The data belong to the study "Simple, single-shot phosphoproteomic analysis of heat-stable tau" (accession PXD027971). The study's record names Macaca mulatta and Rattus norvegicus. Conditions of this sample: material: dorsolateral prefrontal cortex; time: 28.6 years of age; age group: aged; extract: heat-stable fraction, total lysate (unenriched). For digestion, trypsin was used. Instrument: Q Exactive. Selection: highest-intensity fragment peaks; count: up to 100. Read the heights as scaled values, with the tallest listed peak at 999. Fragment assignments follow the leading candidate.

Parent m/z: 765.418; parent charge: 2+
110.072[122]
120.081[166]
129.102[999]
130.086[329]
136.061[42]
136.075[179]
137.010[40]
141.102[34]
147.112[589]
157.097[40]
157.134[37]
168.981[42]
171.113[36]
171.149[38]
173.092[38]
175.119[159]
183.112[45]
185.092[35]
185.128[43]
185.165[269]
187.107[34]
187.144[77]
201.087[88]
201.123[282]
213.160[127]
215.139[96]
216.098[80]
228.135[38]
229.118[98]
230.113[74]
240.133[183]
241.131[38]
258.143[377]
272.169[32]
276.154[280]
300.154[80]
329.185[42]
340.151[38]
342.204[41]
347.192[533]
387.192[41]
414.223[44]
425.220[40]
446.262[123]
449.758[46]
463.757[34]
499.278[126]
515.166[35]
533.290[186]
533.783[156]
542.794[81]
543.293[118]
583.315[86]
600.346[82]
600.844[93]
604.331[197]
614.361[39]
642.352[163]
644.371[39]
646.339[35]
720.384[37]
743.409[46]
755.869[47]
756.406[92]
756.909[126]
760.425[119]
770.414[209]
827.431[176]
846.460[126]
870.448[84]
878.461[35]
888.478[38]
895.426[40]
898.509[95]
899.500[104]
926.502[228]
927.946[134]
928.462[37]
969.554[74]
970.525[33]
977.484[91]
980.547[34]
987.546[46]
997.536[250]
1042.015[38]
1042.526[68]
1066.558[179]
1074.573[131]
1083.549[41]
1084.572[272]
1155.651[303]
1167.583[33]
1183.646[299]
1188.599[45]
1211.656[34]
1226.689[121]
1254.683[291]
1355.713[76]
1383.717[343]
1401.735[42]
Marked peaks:
* 129.10 = y1-H2O
* 130.09 = y1-NH3
* 147.11 = y1
* 157.10 = int(GV)
* 171.11 = int(VA)
* 173.09 = int(AE-CO)
* 187.11 = int(SV)
* 201.09 = int(AE)
* 228.14 = int(VQ)
* 241.13 = b2-NH3
* 258.14 = y2-H2O
* 276.15 = y2
* 300.15 = int(VAE)
* 329.19 = y3-H2O
* 347.19 = y3
* 387.19 = b3
* 414.22 = b8++
* 446.26 = y4
* 463.76 = b9++
* 499.28 = b10++
* 533.29 = y5
* 533.78 = b11-H2O++
* 542.79 = b11++
* 543.29 = b5
* 583.32 = b12-H2O++
* 604.33 = y6
* 614.36 = a6
* 642.35 = b6
* 756.41 = precursor-H2O++
* 756.91 = precursor-NH3++
* 760.43 = y8
* 770.41 = b7
* 827.43 = b8
* 888.48 = y9
* 898.51 = a9
* 926.50 = b9
* 969.55 = y10-H2O
* 970.53 = y10-NH3
* 987.55 = y10
* 997.54 = b10
* 1066.56 = b11-H2O
* 1084.57 = b11
* 1155.65 = a12
* 1183.65 = b12
* 1226.69 = a13
* 1254.68 = b13
* 1383.72 = b14
Best candidate: TREGVVQGVASVAEK
ID confidence: 99%
Calculated monoisotopic mass: 1528.8209 Da
Intensity explained: 67%
Bond coverage: 11 of 14
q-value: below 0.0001
Measured neutral mass: 1528.821 Da
Order taken from the database: T1-E3, G4-V5